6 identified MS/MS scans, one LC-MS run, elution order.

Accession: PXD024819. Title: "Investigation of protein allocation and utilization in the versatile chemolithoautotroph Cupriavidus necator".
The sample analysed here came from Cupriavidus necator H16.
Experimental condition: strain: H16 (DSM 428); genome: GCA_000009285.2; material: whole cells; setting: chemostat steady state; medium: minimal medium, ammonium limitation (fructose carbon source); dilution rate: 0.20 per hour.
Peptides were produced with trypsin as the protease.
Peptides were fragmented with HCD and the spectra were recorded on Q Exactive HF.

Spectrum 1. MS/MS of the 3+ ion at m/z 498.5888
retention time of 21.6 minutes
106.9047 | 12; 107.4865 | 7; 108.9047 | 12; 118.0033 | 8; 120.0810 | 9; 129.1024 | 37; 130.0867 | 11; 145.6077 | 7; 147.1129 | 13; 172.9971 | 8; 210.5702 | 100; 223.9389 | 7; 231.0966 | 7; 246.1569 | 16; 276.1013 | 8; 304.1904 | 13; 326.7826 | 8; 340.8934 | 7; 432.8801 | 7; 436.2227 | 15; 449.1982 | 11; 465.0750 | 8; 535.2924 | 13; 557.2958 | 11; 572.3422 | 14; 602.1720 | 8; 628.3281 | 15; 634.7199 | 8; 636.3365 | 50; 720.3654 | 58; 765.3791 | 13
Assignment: KIGEEATETVM(ox)AAK
Match probability: 0.99
Elemental formula: C62H108N16O24S
Fragment assignments:
* 129.1024 = y1-H2O
* 130.0867 = y1-NH3
* 147.1129 = y1
* 436.2227 = y4
* 535.2924 = y5
* 557.2958 = b5
* 572.3422 = y6-CH4SO
* 628.3281 = b6
* 636.3365 = y6
* 765.3791 = y7

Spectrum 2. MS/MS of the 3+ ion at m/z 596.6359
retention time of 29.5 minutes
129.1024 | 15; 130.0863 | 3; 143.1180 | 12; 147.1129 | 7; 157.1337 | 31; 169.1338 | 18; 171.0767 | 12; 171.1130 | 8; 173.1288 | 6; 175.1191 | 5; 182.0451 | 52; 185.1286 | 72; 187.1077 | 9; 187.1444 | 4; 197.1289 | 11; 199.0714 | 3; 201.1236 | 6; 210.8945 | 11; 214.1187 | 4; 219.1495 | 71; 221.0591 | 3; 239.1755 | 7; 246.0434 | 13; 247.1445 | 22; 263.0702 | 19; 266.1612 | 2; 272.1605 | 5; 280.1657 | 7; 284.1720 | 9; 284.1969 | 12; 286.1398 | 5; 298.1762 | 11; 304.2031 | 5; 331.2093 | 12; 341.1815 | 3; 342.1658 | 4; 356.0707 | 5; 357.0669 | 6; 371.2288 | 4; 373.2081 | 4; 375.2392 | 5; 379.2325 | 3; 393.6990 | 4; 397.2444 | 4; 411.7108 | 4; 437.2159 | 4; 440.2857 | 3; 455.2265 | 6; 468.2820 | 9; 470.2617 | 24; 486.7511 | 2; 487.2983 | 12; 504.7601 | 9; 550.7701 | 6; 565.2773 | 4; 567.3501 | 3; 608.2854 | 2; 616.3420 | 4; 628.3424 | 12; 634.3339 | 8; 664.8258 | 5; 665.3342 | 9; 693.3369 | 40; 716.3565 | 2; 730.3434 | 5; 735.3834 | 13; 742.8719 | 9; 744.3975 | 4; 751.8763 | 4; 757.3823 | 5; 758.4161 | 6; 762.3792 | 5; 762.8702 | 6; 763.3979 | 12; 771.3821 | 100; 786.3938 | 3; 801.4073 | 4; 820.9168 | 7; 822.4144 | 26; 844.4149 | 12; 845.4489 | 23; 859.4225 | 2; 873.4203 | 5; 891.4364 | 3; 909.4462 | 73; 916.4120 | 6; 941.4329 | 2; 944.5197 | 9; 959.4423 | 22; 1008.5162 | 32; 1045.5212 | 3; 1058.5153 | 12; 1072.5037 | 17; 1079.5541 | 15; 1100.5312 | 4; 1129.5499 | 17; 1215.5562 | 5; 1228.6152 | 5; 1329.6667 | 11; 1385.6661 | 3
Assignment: FVGVGLDSSERGNPPEK
Match probability: 0.99
Elemental formula: C77H122N22O27
Fragment assignments:
* 129.1024 = y1-H2O
* 130.0863 = y1-NH3
* 147.1129 = y1
* 187.1077 = y3++
* 214.1187 = internal GVG
* 219.1495 = a2
* 247.1445 = b2
* 286.1398 = internal GLD
* 373.2081 = y3
* 455.2265 = y8-NH3++
* 470.2617 = y4
* 550.7701 = y10++
* 608.2854 = y11++
* 664.8258 = y12++
* 693.3369 = y13++
* 742.8719 = y14++
* 757.3823 = b8-H2O
* 762.3792 = y15-H2O++
* 762.8702 = y15-NH3++
* 771.3821 = y15++
* 820.9168 = y16++
* 844.4149 = b9-H2O
* 909.4462 = y8-NH3
* 1100.5312 = y10
* 1215.5562 = y11
* 1385.6661 = y13
Likely interfering peptide: IAVSSTM(ox)GVGVR/2 at m/z 596.82, with y1 175.1191, b2 185.1286, b3 284.1969, y3 331.2093, b4 371.2288, y5 487.2983, y6 634.3339, y7 735.3834, y8 822.4144, y10 1008.5162, y11 1079.5541

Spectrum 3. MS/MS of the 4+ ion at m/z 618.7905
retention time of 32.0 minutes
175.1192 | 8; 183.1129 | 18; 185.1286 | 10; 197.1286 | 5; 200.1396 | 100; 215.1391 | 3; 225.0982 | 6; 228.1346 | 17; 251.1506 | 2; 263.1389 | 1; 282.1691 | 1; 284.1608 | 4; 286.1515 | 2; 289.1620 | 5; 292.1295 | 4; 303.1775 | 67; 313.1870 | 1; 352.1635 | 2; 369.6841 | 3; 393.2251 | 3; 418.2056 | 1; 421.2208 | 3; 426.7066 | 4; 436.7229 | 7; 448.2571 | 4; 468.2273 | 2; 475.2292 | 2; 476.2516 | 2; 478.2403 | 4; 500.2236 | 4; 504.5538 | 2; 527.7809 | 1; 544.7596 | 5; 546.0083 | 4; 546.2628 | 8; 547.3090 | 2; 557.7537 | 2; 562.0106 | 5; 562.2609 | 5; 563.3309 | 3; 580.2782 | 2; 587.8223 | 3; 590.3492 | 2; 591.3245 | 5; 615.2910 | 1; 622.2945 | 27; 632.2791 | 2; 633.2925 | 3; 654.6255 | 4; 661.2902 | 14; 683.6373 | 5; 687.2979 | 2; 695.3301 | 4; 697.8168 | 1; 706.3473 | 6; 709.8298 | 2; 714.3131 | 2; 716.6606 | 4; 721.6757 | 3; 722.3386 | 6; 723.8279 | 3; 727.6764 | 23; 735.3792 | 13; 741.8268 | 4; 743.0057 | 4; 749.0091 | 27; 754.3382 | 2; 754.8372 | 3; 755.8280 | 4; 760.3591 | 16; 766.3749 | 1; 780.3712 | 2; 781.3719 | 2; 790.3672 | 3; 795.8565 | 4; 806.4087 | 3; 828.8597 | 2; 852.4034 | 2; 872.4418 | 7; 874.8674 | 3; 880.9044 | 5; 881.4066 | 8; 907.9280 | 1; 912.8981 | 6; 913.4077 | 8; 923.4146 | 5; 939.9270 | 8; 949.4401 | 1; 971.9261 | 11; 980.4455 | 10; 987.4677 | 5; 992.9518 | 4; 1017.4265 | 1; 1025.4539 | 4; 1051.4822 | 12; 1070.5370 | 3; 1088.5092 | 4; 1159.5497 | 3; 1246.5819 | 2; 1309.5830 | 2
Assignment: NLPVSHGIM(ox)NM(ox)SATDHLGFDQR
Match probability: 0.98
Elemental formula: C103H162N32O35S2
Fragment assignments:
* 175.1192 = y1
* 197.1286 = internal PV
* 200.1396 = a2
* 225.0982 = internal SH
* 228.1346 = b2
* 251.1506 = internal HL
* 284.1608 = internal PVS
* 286.1515 = y2-NH3
* 303.1775 = y2
* 418.2056 = y3
* 421.2208 = internal PVSH
* 436.7229 = y7++
* 478.2403 = internal PVSHG
* 544.7596 = y9++
* 562.0106 = y20++++
* 562.2609 = y20++++ 13C
* 580.2782 = y10++
* 591.3245 = internal PVSHGI
* 622.2945 = y5
* 654.6255 = y17+++
* 683.6373 = y18+++
* 716.6606 = y19+++
* 722.3386 = y13-CH4SO++
* 735.3792 = y6
* 749.0091 = y20+++
* 754.3382 = y13++
* 872.4418 = y7
* 880.9044 = y16-CH4SO++
* 881.4066 = y16-CH4SO++ 13C
* 912.8981 = y16++
* 913.4077 = y16++ 13C
* 987.4677 = y8
* 1088.5092 = y9
* 1159.5497 = y10
* 1246.5819 = y11

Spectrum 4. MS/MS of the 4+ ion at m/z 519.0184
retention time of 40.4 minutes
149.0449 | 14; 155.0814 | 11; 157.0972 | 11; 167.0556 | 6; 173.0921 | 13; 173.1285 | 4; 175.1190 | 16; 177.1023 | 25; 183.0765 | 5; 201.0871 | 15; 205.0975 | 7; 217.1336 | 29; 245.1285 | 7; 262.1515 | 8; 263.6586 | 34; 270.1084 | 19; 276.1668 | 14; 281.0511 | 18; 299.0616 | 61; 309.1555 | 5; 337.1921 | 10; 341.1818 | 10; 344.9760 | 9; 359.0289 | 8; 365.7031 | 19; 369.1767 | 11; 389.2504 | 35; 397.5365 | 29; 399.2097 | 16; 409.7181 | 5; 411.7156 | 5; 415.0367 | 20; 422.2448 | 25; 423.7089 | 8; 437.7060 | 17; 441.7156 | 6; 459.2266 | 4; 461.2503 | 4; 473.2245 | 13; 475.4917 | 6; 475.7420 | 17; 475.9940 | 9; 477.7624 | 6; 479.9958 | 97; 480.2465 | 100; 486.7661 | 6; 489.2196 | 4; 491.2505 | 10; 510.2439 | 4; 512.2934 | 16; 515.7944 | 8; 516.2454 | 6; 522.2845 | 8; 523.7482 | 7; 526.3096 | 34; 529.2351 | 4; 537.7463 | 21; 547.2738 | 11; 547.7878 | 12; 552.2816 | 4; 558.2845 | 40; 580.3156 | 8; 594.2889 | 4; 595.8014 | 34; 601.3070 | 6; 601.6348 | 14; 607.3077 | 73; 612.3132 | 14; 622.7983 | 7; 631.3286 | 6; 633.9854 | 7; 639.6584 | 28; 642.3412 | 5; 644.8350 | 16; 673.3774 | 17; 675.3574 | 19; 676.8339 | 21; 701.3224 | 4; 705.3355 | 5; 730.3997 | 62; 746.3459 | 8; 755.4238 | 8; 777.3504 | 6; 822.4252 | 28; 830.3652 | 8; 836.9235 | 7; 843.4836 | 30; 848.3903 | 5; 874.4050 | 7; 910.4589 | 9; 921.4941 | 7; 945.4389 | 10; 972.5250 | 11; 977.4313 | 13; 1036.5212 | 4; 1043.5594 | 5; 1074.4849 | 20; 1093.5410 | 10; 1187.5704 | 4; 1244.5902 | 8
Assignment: GVPFTRDEQAELGFHLTR
Match probability: 0.99
Elemental formula: C92H141N27O28
Fragment assignments:
* 157.0972 = b2
* 175.1190 = y1
* 263.6586 = y4++
* 276.1668 = y2
* 337.1921 = y5++
* 365.7031 = y6++
* 389.2504 = y3
* 422.2448 = y7++
* 477.7624 = y8-H2O++
* 479.9958 = y16++++
* 480.2465 = y16++++ 13C
* 486.7661 = y8++
* 522.2845 = y9++
* 526.3096 = y4
* 529.2351 = internal RDEQ
* 558.2845 = y14+++
* 607.3077 = y15+++
* 639.6584 = y16+++
* 673.3774 = y5
* 730.3997 = y6
* 746.3459 = internal PFTRDE
* 836.9235 = y14++
* 843.4836 = y7
* 910.4589 = y15++
* 972.5250 = y8
* 1043.5594 = y9

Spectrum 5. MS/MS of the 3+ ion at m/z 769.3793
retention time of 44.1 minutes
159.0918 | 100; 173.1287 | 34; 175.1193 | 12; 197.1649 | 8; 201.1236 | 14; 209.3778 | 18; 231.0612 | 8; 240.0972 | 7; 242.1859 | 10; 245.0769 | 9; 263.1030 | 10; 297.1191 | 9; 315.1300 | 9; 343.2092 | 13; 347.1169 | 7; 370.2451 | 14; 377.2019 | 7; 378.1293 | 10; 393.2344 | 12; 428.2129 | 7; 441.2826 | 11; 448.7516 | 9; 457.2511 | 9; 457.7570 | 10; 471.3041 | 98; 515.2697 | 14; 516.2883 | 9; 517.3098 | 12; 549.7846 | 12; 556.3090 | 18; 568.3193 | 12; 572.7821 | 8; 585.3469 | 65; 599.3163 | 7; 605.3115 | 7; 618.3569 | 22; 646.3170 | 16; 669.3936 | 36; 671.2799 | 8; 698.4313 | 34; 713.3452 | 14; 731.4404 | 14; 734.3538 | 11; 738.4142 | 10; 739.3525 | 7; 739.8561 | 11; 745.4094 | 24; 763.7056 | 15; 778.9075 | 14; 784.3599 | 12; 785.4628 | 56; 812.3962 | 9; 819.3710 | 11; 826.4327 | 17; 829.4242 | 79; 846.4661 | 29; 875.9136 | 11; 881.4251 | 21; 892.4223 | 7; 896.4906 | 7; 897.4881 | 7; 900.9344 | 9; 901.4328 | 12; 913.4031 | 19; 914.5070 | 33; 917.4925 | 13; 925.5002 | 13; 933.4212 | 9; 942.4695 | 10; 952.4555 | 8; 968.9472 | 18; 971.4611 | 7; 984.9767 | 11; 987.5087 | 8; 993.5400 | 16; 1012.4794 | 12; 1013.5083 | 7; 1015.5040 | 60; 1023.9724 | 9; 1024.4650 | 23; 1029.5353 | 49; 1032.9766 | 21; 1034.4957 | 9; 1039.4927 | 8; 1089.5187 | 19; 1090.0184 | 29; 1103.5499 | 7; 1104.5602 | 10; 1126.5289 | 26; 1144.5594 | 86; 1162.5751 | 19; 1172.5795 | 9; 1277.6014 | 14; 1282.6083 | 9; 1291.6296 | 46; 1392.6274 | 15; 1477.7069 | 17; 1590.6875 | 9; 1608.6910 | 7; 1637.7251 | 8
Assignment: KLQADLC(cam)WFDDESLNPARK
Match probability: 0.99
Elemental formula: C101H156N28O32S
Fragment assignments:
* 159.0918 = immonium W
* 173.1287 = internal SL-CO
* 201.1236 = internal SL
* 231.0612 = internal DD
* 242.1859 = b2
* 245.0769 = internal DE
* 263.1030 = internal FD
* 315.1300 = internal QAD
* 347.1169 = internal C(cam)W
* 370.2451 = b3
* 378.1293 = internal FDD
* 393.2344 = y7++
* 428.2129 = internal LQAD
* 441.2826 = b4
* 448.7516 = y8-H2O++
* 457.7570 = y8++
* 471.3041 = y4
* 515.2697 = y9++
* 556.3090 = b5
* 568.3193 = y5-NH3
* 572.7821 = y10++
* 585.3469 = y5
* 646.3170 = y11++
* 669.3936 = b6
* 698.4313 = y6
* 739.3525 = y12++
* 739.8561 = y12++ 13C
* 763.7056 = p-NH3+++
* 785.4628 = y7
* 812.3962 = b7-NH3
* 819.3710 = y13++
* 829.4242 = b7
* 875.9136 = y14++
* 896.4906 = y8-H2O
* 897.4881 = y8-H2O 13C
* 914.5070 = y8
* 933.4212 = y15++
* 968.9472 = y16++
* 987.5087 = a8
* 1015.5040 = b8
* 1023.9724 = y17-H2O++
* 1024.4650 = y17-NH3++
* 1029.5353 = y9
* 1032.9766 = y17++
* 1089.5187 = y18++
* 1090.0184 = y18++ 13C
* 1144.5594 = y10
* 1162.5751 = b9
* 1277.6014 = b10
* 1291.6296 = y11
* 1392.6274 = b11
* 1477.7069 = y12
* 1590.6875 = b13-H2O
* 1608.6910 = b13
* 1637.7251 = y13

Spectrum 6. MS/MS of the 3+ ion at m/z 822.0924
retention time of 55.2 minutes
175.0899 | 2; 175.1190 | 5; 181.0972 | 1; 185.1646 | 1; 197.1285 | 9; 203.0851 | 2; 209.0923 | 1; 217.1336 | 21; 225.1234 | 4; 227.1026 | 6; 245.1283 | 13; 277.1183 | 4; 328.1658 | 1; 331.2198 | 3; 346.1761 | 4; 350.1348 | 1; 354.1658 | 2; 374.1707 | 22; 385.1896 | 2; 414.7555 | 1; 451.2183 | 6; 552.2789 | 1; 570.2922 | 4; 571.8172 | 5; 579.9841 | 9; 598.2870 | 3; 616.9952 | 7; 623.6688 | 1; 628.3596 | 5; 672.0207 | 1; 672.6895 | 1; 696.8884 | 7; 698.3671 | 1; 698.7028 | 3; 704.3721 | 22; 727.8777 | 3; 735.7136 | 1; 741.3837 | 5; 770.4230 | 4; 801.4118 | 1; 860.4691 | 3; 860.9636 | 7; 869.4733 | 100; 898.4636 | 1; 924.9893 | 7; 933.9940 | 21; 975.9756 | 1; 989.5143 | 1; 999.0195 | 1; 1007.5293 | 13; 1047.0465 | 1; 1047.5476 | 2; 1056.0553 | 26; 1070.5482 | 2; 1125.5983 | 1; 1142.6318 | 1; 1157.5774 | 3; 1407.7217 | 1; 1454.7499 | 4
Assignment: (pyro)-QIEPFEPTFHLGQEVAVVERR
Match probability: 0.99
Elemental formula: C112H170N30O33
Fragment assignments:
* 175.1190 = y1
* 197.1285 = a2
* 209.0923 = internal EP-H2O
* 217.1336 = internal PF-CO
* 225.1234 = b2
* 227.1026 = internal EP
* 245.1283 = internal PF
* 277.1183 = internal FE
* 328.1658 = internal PTF-H2O
* 331.2198 = y2
* 346.1761 = internal PTF
* 354.1658 = b3
* 374.1707 = internal EPF
* 414.7555 = y7++
* 451.2183 = b4
* 570.2922 = a5
* 571.8172 = y10++
* 598.2870 = b5
* 628.3596 = y11++
* 696.8884 = y12++
* 704.3721 = y18+++
* 770.4230 = y13++
* 860.4691 = y15-H2O++
* 860.9636 = y15-NH3++
* 869.4733 = y15++
* 924.9893 = y16-H2O++
* 933.9940 = y16++
* 999.0195 = y17-NH3++
* 1007.5293 = y17++
* 1047.0465 = y18-H2O++
* 1047.5476 = y18-NH3++
* 1056.0553 = y18++
* 1125.5983 = y10-NH3
* 1142.6318 = y10